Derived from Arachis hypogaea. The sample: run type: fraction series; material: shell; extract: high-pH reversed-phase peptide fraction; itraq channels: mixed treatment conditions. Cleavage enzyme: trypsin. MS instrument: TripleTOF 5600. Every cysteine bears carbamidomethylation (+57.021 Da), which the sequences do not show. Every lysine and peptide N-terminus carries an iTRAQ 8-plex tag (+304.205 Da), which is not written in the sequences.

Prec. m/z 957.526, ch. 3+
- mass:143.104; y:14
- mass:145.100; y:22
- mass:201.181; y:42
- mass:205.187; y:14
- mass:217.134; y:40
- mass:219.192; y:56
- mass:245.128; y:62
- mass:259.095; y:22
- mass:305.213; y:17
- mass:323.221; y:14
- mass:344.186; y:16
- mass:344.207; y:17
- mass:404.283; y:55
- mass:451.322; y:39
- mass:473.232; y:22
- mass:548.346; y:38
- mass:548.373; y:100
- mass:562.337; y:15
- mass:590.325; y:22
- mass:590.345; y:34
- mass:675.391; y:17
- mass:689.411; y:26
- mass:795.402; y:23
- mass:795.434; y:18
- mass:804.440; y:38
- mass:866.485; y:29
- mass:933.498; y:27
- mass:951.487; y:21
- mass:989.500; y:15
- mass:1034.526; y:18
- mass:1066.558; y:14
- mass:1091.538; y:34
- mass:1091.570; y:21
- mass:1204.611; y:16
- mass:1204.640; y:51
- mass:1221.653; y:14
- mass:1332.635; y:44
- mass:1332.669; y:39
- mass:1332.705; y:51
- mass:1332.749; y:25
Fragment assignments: int PF-CO = 217.134; int PF = 245.128; intact tag = 305.213; b1 = 404.283; y1 = 451.322; y2 = 548.373; b3 = 590.345; b4 = 689.411; y4 = 795.434; b5 = 804.440; y5 = 866.485; b6 = 933.498; precursor-H2O 3+ = 951.487; b7 = 1034.526; b8 = 1091.538; b9 = 1204.640; b10 = 1332.705
Top candidate: VGEVDETGLQPFVESLASCPK, 0.99
Modifications: only the fixed ones; Molecular formula: C112[13C]14H204N30[15N]2O41S; Theoretical neutral mass: 2869.4993 Da; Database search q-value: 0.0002